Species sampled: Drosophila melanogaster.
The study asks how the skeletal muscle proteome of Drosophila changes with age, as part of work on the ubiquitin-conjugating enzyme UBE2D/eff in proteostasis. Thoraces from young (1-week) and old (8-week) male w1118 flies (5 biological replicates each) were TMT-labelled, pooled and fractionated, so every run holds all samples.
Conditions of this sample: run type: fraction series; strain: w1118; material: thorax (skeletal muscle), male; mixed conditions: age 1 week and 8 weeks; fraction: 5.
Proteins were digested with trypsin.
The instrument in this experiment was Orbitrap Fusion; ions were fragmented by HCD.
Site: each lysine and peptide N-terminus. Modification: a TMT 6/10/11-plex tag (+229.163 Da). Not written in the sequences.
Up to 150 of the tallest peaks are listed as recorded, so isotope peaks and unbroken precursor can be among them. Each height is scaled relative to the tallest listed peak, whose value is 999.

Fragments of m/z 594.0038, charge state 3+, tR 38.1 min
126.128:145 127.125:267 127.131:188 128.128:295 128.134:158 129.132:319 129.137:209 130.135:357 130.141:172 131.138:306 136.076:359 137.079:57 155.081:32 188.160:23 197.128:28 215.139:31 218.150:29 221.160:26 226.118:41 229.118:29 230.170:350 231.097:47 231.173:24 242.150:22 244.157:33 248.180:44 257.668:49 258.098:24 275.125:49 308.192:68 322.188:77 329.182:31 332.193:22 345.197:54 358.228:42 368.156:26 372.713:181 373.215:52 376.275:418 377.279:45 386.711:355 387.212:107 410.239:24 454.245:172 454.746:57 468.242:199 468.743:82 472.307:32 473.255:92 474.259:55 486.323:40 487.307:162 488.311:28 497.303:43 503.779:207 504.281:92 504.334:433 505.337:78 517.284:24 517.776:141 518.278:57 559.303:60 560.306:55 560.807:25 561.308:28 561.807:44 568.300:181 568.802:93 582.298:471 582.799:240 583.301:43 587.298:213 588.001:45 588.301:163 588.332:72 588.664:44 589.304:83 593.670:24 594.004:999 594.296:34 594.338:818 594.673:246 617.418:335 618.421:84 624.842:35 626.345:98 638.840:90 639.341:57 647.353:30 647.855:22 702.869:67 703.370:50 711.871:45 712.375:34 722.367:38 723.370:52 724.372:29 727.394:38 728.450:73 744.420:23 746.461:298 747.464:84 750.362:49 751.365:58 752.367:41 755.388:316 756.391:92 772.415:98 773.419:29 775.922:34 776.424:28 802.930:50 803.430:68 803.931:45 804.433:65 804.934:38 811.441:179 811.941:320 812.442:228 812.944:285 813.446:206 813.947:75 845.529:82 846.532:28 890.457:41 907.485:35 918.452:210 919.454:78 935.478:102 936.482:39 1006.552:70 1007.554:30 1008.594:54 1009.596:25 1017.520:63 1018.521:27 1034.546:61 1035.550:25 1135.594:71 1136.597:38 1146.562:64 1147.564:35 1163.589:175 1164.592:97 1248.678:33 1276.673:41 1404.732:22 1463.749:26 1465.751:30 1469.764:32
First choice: QREEYVELQK - confident
Modified residues: only the fixed ones
Calculated mass: 1778.9932 Da
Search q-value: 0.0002
Neutral mass: 1778.990 Da
Matched peaks:
- reporter ion, 126.13
- reporter ion, 127.13
- reporter ion, 127.13
- reporter ion, 128.13
- reporter ion, 128.13
- reporter ion, 129.13
- reporter ion, 129.14
- reporter ion, 130.14
- reporter ion, 130.14
- reporter ion, 131.14
- immonium Y, 136.08
- immonium Y iso1, 137.08
- internal VE, 229.12
- intact tag, 230.17
- intact tag iso1, 231.17
- internal LQ, 242.15
- y2-NH3++, 244.16
- b2++, 257.67
- b3++, 322.19
- b1+, 358.23
- y1+, 376.28
- y1+ iso1, 377.28
- b4++, 386.71
- b4++ iso1, 387.21
- b5++, 468.24
- b5++ iso1, 468.74
- y2-H2O+, 486.32
- y2-NH3+, 487.31
- y2-NH3+ iso1, 488.31
- b2-NH3+, 497.30
- y2+, 504.33
- y2+ iso1, 505.34
- b6++, 517.78
- b6++ iso1, 518.28
- b7++, 582.30
- b7++ iso1, 582.80
- b7++ iso2, 583.30
- precursor-H2O+++, 588.00
- precursor-NH3+++, 588.33
- precursor-NH3+++ iso1, 588.66
- precursor+++, 594.00
- precursor+++ iso1, 594.34
- precursor+++ iso2, 594.67
- y3+, 617.42
- y3+ iso1, 618.42
- y8-H2O++, 624.84
- b3-NH3+, 626.35
- b8++, 638.84
- b8++ iso1, 639.34
- b9++, 702.87
- b9++ iso1, 703.37
- y4-H2O+, 728.45
- a4+, 744.42
- y4+, 746.46
- y4+ iso1, 747.46
- b4-NH3+, 755.39
- b4-NH3+ iso1, 756.39
- b4+, 772.42
- b4+ iso1, 773.42
- y5+, 845.53
- y5+ iso1, 846.53
- a5+, 907.49
- b5-NH3+, 918.45
- b5-NH3+ iso1, 919.45
- b5+, 935.48
- b5+ iso1, 936.48
- a6+, 1006.55
- a6+ iso1, 1007.55
- y6+, 1008.59
- y6+ iso1, 1009.60
- b6-NH3+, 1017.52
- b6-NH3+ iso1, 1018.52
- b6+, 1034.55
- b6+ iso1, 1035.55
- a7+, 1135.59
- a7+ iso1, 1136.60
- b7-NH3+, 1146.56
- b7-NH3+ iso1, 1147.56
- b7+, 1163.59
- b7+ iso1, 1164.59
- a8+, 1248.68
- b8+, 1276.67
- b9+, 1404.73